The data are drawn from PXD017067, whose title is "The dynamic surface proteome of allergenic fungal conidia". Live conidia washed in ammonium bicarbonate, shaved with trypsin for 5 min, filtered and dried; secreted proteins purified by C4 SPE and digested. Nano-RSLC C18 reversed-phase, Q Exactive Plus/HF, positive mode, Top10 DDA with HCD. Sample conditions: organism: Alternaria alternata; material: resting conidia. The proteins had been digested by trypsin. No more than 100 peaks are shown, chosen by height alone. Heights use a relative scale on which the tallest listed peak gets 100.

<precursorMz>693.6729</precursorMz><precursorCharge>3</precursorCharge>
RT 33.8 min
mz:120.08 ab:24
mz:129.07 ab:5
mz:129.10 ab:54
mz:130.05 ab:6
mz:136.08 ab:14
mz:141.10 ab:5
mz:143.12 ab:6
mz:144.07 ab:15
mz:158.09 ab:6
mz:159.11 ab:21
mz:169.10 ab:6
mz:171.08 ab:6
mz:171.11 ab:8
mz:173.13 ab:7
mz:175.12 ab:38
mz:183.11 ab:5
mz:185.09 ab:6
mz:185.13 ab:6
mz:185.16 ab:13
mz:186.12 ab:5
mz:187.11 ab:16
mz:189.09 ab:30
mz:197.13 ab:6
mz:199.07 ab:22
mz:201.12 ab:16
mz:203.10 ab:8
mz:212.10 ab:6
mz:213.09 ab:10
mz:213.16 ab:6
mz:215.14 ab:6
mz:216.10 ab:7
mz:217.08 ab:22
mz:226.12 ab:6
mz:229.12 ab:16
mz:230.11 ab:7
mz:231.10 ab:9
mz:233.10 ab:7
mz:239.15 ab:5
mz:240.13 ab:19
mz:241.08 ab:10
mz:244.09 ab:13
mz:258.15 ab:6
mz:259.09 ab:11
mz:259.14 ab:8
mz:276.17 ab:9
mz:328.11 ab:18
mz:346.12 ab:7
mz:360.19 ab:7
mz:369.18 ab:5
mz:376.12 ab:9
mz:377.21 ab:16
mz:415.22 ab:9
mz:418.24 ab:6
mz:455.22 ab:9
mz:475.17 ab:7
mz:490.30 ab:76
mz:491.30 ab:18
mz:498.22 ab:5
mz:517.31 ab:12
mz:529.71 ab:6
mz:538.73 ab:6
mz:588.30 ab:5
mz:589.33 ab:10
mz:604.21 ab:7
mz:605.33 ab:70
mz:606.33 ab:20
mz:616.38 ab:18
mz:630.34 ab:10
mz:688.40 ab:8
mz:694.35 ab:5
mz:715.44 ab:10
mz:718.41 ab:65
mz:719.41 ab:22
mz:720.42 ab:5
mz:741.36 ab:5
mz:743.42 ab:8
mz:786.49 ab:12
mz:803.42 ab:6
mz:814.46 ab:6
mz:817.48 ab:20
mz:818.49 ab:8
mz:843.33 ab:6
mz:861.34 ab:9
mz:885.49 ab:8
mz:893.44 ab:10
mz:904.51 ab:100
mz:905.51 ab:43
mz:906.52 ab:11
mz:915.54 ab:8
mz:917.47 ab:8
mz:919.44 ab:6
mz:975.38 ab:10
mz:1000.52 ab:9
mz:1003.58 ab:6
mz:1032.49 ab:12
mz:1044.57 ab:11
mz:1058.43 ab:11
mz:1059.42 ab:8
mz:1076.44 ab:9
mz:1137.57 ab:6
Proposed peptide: DTEEEKENTVSVIDITTR
Probability correct: 0.99
Modified residues: none; Elemental formula: C85H143N23O37; Monoisotopic mass: 2078.0015 Da; Matched intensity: 70%; Cleavages seen: 15 of 17; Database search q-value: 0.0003; Precursor neutral mass: 2077.997 Da
Matched peaks: 904.51 (y8), 490.30 (y4), 605.33 (y5), 718.41 (y6), 905.51 (y8+i), 175.12 (y1), 189.09 (a2), 199.07 (b2-H2O), 719.41 (y6+i), 217.08 (b2), 159.11 (int. VS-CO), 606.33 (y5+i), 817.48 (y7), 240.13 (int. EK-H2O), 328.11 (b3-H2O), 491.30 (y4+i), 229.12 (int. ID), 187.11 (int. VS), 201.12 (int. TV), 377.21 (y3), 244.09 (int. EN), 185.16 (int. VI-CO), 259.09 (int. EE), 1058.43 (b9-H2O), 906.52 (y8+2i), 241.08 (int. EE-H2O), 975.38 (b8), 213.09 (int. TE-H2O), 415.22 (int. SVID), 861.34 (b7), 1076.44 (b9), 276.17 (y2), 231.10 (int. TE), 259.14 (y2-NH3), 203.10 (int. TT), 1059.42 (b9-H2O+i), 818.49 (y7+i), 173.13 (int. TV-CO), 604.21 (b5), 475.17 (b4), 346.12 (b3), 216.10 (int. NT), 360.19 (y3-NH3), 843.33 (b7-H2O), 158.09 (y1-NH3), 213.16 (int. VI), 215.14 (int. IT), 258.15 (int. EK), 529.71 (b9-H2O^2), 1003.58 (y9), 169.10 (int. VS-H2O), 538.73 (b9^2), 197.13 (int. IT-H2O), 185.09 (int. TT-H2O), 720.42 (y6+2i), 183.11 (int. TV-H2O), 588.30 (y5-NH3)